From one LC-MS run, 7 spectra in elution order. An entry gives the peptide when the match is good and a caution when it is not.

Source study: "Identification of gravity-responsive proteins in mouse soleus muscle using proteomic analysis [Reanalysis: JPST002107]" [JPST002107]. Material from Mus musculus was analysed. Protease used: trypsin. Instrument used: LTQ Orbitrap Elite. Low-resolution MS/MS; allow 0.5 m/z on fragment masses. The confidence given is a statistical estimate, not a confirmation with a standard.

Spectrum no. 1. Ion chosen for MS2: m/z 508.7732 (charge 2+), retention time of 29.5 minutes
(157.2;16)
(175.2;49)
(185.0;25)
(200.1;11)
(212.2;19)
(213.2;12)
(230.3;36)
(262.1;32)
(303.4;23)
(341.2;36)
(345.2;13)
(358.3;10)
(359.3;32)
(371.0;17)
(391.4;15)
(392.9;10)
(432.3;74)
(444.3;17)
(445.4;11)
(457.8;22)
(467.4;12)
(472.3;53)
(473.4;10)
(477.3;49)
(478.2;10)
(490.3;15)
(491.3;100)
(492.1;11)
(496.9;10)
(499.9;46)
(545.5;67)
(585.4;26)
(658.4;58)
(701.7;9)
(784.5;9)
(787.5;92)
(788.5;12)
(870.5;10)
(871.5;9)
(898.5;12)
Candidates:
#1 (+57.02)-ATELIEQR	65%
Peaks accounted for:
157.2	y1-H2O
175.2	y1
212.2	b2-H2O
230.3	b2
303.4	y2
341.2	b3-H2O
359.3	b3
432.3	y3
444.3	a4
472.3	b4
473.4	b4 iso1
499.9	parent-H2O++
545.5	y4
585.4	b5
658.4	y5
787.5	y6
788.5	y6 iso1
870.5	y7-H2O

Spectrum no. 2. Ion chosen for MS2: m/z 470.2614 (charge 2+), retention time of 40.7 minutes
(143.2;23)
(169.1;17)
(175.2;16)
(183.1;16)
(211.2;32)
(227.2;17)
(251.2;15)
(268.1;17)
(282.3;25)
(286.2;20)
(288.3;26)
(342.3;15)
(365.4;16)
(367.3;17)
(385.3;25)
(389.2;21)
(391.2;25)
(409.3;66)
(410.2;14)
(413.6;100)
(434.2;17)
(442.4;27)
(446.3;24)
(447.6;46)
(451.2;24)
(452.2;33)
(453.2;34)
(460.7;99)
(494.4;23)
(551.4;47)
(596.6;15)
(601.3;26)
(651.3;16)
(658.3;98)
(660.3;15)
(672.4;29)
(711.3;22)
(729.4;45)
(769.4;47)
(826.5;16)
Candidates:
#1 LPAPDEK(+57.02)I	25%
#2 LPAPD(+57.02)EKI	20%
#3 LPAPDE(+57.02)KI	20%
These differ only in where the modification sits.
Peaks accounted for, taking the likeliest candidate:
211.2	b2
282.3	b3
365.4	y6++
446.3	y3
494.4	b5
658.3	y5
729.4	y6
826.5	y7

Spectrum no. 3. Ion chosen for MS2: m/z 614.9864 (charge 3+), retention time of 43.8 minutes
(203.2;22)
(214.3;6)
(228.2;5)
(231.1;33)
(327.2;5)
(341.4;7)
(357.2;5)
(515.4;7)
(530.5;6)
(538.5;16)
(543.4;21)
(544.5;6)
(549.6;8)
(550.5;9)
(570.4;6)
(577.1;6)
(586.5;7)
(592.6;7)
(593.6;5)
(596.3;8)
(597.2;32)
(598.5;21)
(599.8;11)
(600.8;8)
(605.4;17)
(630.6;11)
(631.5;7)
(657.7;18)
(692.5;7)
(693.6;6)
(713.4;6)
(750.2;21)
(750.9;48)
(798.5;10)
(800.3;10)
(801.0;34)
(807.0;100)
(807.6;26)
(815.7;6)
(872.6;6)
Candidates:
#1 VMLGETNPADSK(+57.02)PGTIR	35%
Peaks accounted for:
203.2	a2
231.1	b2
530.5	b5
538.5	y15+++
543.4	y5
544.5	y5 iso1
657.7	y12++
750.2	y14++
798.5	y7-NH3 or y15-NH3++
807.0	y15++
815.7	y7
872.6	y16++

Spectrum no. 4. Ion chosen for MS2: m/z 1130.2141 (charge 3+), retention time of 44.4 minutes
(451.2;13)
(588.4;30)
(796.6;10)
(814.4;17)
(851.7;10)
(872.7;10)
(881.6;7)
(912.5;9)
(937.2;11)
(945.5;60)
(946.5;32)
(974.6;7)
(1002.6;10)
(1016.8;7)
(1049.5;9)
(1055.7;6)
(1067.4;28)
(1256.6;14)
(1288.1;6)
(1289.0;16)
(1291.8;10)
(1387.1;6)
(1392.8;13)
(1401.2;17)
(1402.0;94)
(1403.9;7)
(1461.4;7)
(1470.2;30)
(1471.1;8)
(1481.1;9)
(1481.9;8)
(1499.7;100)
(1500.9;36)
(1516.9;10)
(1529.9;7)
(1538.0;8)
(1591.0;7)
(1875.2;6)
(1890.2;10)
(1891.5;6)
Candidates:
#1 HALEHPEPESEQN(+0.98)GLERPGSGRETPQPIPAQ	80%
Peaks accounted for:
451.2	b4
588.4	b5
814.4	b7
851.7	y8
945.5	y18++
1067.4	y20++
1256.6	b11
1288.1	y24++
1401.2	y26++
1470.2	y27++
1481.1	b27++
1499.7	b13
1500.9	b13 iso1
1538.0	b28++
1890.2	y18

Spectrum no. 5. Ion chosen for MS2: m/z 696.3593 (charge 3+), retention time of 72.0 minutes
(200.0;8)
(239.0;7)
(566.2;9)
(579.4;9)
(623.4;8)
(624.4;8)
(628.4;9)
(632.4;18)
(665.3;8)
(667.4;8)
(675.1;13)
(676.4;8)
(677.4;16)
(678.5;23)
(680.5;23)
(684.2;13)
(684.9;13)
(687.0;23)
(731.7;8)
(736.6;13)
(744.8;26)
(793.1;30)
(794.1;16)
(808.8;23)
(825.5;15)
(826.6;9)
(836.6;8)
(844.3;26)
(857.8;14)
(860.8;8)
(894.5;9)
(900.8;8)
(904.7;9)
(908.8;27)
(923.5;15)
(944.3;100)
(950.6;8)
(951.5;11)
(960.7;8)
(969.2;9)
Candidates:
#1 AQAEAQQPVFN(+0.98)TLRDELR	60%
#2 AQAEAQQ(+0.98)PVFNTLRDELR	20%
#3 AQAEAQ(+0.98)QPVFNTLRDELR	5%
These differ only in where the modification sits.
Peaks accounted for, taking the likeliest candidate:
200.0	b2
623.4	y10-H2O++
632.4	y10++
744.8	y12++
808.8	y13++
844.3	y14++
908.8	y15++
923.5	b9
944.3	y16++

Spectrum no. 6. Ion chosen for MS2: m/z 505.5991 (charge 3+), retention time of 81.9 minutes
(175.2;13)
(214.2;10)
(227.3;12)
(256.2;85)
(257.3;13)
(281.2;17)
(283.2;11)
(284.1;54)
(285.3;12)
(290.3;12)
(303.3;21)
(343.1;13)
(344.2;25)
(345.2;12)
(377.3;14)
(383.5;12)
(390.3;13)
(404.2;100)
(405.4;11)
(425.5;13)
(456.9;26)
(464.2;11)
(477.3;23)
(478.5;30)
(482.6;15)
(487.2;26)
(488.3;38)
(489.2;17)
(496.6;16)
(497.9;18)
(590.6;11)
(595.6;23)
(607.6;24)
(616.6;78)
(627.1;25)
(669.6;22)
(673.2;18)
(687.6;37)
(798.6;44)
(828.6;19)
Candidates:
#1 GILLDD(+57.02)GSESPAKR	15%
#2 GILLD(+57.02)DGSESPAKR	10%
These differ only in where the modification sits.
Peaks accounted for, taking the likeliest candidate:
175.2	y1
256.2	a3
284.1	b3
303.3	y2
616.6	y11++
669.6	y6-H2O
673.2	y12++
687.6	y6
828.6	b8

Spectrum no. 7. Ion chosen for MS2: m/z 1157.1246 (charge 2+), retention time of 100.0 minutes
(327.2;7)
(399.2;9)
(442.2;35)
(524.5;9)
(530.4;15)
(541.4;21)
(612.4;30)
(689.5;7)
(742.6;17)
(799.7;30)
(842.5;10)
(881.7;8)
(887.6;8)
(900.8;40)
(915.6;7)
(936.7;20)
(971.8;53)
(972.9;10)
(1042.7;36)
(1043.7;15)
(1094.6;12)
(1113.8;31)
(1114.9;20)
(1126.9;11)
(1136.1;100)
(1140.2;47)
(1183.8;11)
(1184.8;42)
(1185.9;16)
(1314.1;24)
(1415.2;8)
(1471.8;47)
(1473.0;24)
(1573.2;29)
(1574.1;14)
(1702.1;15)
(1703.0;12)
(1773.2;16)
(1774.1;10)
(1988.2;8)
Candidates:
#1 (+43.01)-AVLDVAETGTEAAAATGVIGGIRK	80%
Peaks accounted for:
327.2	b3
442.2	b4
524.5	b5-NH3
530.4	y5
541.4	b5
612.4	b6
742.6	y7
799.7	y8
842.5	b8
881.7	b9-H2O
900.8	y9
936.7	y20++
971.8	y10
972.9	y10 iso1
1042.7	y11
1043.7	y11 iso1
1113.8	y12
1114.9	y12 iso1
1184.8	y13
1185.9	y13 iso1
1314.1	y14
1415.2	y15
1471.8	y16
1473.0	y16 iso1
1573.2	y17
1574.1	y17 iso1
1702.1	y18
1703.0	y18 iso1
1773.2	y19
1774.1	y19 iso1